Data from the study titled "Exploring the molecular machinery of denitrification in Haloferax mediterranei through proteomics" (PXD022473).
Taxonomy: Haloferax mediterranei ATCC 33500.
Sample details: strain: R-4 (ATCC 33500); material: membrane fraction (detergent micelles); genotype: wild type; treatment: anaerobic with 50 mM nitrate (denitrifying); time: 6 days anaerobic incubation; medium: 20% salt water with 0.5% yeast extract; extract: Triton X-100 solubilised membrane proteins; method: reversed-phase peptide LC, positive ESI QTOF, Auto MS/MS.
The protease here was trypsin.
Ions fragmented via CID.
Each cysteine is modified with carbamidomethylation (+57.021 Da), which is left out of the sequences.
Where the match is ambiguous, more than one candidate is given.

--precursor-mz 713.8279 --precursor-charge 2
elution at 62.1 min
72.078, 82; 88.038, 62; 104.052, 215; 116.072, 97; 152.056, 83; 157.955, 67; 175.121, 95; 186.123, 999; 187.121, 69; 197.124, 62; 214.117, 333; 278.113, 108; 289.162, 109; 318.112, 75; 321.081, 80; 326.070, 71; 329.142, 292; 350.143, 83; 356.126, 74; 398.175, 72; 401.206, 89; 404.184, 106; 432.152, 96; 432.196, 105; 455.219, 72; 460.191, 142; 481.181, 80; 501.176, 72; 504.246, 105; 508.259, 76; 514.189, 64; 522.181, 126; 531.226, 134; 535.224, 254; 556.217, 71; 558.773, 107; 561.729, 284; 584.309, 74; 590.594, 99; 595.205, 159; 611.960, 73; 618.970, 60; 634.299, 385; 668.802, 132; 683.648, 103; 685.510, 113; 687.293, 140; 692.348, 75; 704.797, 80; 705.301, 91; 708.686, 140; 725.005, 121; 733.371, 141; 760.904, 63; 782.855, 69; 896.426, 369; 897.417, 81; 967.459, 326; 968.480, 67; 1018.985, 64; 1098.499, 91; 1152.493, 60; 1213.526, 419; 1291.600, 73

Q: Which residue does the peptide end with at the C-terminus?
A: Arginine (R)

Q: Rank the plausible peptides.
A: NVDMAYVVMDNR (99%)

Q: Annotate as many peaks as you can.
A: y1 (175.12) | y2 (289.16) | y3 (404.18) | y4 (535.22) | y5 (634.30) | y6 (733.37) | y7 (896.43) | y8 (967.46) | y9 (1098.50) | y10 (1213.53) | b2 (214.12) | b3 (329.14) | b4 (460.19) | b5 (531.23) | b5-17 (514.19) | a2 (186.12) | parent-17^2 (705.30) | int. DMA (318.11) | immonium V (72.08) | immonium D (88.04) | immonium M (104.05)

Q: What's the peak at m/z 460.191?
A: The peak at m/z 460.191 is b4: the first 4 residues (NVDM), charge 1+.